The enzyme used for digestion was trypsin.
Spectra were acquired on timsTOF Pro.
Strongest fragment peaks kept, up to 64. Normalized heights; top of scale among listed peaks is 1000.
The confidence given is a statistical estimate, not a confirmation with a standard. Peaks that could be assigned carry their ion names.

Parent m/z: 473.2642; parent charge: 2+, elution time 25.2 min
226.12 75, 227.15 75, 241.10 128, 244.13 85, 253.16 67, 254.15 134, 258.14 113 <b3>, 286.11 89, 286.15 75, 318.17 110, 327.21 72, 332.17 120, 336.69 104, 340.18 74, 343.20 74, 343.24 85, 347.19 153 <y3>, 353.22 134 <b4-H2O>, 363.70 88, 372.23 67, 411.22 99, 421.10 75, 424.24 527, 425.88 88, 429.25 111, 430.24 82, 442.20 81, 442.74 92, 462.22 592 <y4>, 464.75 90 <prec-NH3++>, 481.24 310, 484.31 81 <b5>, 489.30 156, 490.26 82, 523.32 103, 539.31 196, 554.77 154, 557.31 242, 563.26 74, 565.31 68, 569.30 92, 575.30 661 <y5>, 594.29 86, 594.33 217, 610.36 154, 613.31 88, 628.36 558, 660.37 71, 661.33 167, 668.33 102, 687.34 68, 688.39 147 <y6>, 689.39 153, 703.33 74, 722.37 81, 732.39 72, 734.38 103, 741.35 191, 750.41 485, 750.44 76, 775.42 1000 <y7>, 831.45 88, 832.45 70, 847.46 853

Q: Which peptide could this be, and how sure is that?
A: AVSLIDKAE, high

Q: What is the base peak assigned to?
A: The annotation at m/z 775.42 is y7, which stands for the last 7 residues (SLIDKAE), charge 1+.